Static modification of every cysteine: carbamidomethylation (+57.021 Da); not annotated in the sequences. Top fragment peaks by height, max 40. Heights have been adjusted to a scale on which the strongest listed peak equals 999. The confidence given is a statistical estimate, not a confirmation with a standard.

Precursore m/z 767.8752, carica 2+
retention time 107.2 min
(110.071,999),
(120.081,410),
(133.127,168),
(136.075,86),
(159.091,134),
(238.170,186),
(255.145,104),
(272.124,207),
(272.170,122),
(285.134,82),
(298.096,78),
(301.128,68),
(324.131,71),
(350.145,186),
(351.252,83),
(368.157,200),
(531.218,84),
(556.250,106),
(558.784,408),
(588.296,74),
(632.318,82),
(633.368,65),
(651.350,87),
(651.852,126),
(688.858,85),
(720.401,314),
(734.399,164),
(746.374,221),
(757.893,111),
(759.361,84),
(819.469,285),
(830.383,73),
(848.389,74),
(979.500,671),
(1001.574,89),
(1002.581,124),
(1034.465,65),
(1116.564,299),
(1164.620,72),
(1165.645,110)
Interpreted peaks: y2 272.17, y5 633.37, y6 720.40, y7 819.47, y8 979.50, y9 1116.56, y9^2 558.78, y10^2 632.32, y11^2 688.86, b2 272.12, b4 556.25, y2-NH3 255.15, precursor-NH3^2 759.36, internal-FH 285.13, internal-HC 298.10, imm(H) 110.07, imm(F) 120.08
Peptide candidates:
1. (+43.01)-DLFHCVSFTLPR (firm)
PTMs: carbamylation on the N-terminus | Chemical formula: C69H103N19O19S | Explained intensity: 62% | Protein: Pregnancy zone protein (PZP, P20742) | Measured neutral mass: 1533.736 Da | Order taken from the database: F8-L10, P11-R12

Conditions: Sample: Homo sapiens. Sample details: material: cultured cells; method: SILAC triplex (light, medium, heavy), Q Exactive HCD DDA; mixed cell types: embryonic stem cells, embryonic stem cell-derived MSC, bone marrow-derived MSC; extract: cytosolic protein fraction; fraction: 8. Digestion of the proteins employed trypsin. Tandem mass spectra were obtained by HCD.